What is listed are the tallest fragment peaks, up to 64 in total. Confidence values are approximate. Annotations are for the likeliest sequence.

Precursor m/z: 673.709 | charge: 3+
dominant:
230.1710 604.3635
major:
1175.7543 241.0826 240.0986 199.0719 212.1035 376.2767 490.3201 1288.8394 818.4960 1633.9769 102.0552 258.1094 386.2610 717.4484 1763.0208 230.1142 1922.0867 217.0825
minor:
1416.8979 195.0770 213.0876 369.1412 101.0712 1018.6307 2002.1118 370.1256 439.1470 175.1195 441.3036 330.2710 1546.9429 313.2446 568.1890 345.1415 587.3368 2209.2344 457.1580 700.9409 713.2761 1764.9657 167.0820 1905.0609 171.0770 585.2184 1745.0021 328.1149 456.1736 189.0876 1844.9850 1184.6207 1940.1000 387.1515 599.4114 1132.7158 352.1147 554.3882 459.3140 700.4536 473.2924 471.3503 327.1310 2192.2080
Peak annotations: 101.0712 [a1], 102.0552 [immonium E], 189.0876 [internal ES-28], 199.0719 [internal ES-18], 217.0825 [internal ES], 230.1142 [a2], 230.1710 [intact tag], 240.0986 [b2-18], 241.0826 [b2-17], 258.1094 [b2], 327.1310 [internal SEQ-18], 345.1415 [internal SEQ], 369.1412 [b3-18], 370.1256 [b3-17], 376.2767 [y1], 387.1515 [b3], 441.3036 [internal K(+229.16)T-18], 456.1736 [b4-18], 457.1580 [b4-17], 459.3140 [internal K(+229.16)T], 471.3503 [internal IK(+229.16)], 473.2924 [y2-17], 490.3201 [y2], 585.2184 [b5-18], 587.3368 [y3-17], 599.4114 [internal QIK(+229.16)], 604.3635 [y3], 700.4536 [internal QIK(+229.16)T], 713.2761 [b6-18], 717.4484 [y4], 818.4960 [y5], 1175.7543 [y6], 1288.8394 [y7], 1416.8979 [y8], 1745.0021 [y11-17]
Peptide call: QEESEQIK(+229.16)TLNNK(+229.16), 99%
PTMs: a TMT 6/10/11-plex tag on K8 and a TMT 6/10/11-plex tag on K13; Formula: C80[13C]8H149N21[15N]2O30; Explained intensity: 68%; Bonds covered: 10 of 12; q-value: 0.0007; Species: Homo sapiens; Precursor neutral mass: 2018.105 Da; Residues whose order the peaks leave open: Q1-E2, S4-E5

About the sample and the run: The sample was taken from Homo sapiens. The sample: strain: iPSC line with NKX2-1 GFP and SFTPC tdTomato reporters; material: iPSC-derived alveolar epithelial type 2 cells; genotype: doxycycline-inducible KRAS G12D in AAVS1; extract: whole proteome; tmt mix: doxycycline vs vehicle. The digest was prepared with trypsin. Spectrometer: Q Exactive HF-X. Charge deconvolution was applied to those fragments whose charge was readable.